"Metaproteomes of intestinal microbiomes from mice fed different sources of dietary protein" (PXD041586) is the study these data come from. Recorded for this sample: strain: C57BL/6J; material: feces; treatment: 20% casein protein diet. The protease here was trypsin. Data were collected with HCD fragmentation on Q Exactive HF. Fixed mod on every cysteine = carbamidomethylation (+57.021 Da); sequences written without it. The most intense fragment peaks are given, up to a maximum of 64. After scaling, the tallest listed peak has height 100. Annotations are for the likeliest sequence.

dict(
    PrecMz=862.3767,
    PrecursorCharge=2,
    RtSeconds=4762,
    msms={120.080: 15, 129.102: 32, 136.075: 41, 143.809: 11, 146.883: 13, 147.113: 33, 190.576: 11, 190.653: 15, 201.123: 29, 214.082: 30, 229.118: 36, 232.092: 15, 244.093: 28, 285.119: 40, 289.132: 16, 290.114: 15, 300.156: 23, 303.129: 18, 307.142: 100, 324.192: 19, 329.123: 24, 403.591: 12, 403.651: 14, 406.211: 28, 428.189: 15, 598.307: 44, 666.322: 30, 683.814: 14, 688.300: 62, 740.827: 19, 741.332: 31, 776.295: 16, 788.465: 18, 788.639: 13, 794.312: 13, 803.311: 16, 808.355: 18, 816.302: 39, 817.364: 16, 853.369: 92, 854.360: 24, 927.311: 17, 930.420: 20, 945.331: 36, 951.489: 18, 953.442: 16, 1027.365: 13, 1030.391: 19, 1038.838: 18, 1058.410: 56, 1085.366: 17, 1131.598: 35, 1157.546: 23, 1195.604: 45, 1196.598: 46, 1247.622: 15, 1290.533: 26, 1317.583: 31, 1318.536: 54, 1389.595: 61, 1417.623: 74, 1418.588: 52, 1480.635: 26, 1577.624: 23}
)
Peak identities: y1 +K at 147.11, y2 +C at 307.14, y3 +V at 406.21, y5 +PY at 666.32, y7 +E[+21.9819]L at 930.42, y9 +NL at 1157.55, y10 +C at 1317.58, y11 +Y at 1480.64, y11(2+) at 740.83, b2 +EN at 244.09, b6 at 794.31, b7 +E[+21.9819] at 945.33, b8 +L at 1058.41, b10 +PY at 1318.54, b11 +V at 1417.62, b12 +C at 1577.62, y1-H2O at 129.10, y2-H2O at 289.13, y2-NH3 at 290.11, b6-H2O at 776.30, b7-H2O at 927.31, a10 at 1290.53, a11 at 1389.60, parent-H2O(2+) at 853.37, Y immonium at 136.08, y11(2+) M+1 at 741.33
Candidate: ENYCNLELPYVCK with a sodium ion in place of a proton (+21.982 Da) (unlocalised)
Estimated confidence: 0.90
Protein match: Regenerating islet-derived protein 3-gamma (Reg3g, O09049)